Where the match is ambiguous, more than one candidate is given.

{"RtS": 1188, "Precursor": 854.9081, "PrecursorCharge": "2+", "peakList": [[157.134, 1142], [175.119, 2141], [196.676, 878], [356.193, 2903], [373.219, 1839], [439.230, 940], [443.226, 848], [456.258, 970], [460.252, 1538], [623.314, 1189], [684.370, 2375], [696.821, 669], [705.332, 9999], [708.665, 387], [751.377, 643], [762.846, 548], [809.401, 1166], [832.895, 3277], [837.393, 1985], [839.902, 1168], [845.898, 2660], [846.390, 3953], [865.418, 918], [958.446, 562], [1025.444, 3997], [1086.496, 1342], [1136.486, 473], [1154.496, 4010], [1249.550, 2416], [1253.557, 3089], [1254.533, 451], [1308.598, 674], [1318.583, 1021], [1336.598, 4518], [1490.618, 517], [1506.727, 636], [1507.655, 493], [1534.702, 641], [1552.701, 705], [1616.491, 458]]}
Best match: ALDRVEC(cam)NQYSPTR
Match probability: 99%
Lower-ranked matches: n/a
Theoretical neutral mass: 1707.7999 Da
Backbone bonds with an ion: 11 of 13
From protein: Aminotransferase class I/classII large domain-containing protein (SMACR_04085, A0A8S8ZGY7)
Location: 100-113
Taxon: Sordaria macrospora
Fragment annotation:
* 705.332 = y11 2+
* 1336.598 = b11
* 1154.496 = y9
* 1025.444 = y8
* 846.390 = precursor-NH3 2+
* 1253.557 = y10
* 356.193 = y3-NH3
* 845.898 = precursor-H2O 2+
* 1249.550 = b10
* 684.370 = b6
* 175.119 = y1
* 373.219 = y3
* 460.252 = y4
* 1086.496 = b9
* 623.314 = y5
* 157.134 = a2
* 1318.583 = b11-H2O
* 456.258 = b4
* 439.230 = b4-NH3
* 865.418 = y7
* 443.226 = y4-NH3
* 1308.598 = a11
* 696.821 = y11-NH3 2+
* 751.377 = y6
* 1534.702 = b13
* 958.446 = b8
* 762.846 = y12 2+
* 1507.655 = y12-NH3
* 1136.486 = y9-H2O

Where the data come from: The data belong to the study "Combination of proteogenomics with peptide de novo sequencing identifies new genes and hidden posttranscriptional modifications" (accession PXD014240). Sample origin: Sordaria macrospora. Sample details: strain: R19027 (wild type); genotype: wild type; genome: PRJNA391581; material: mycelium; time: 7 days; medium: BMM liquid medium; method: trypsin digestion, pH 8. enzyme=trypsin.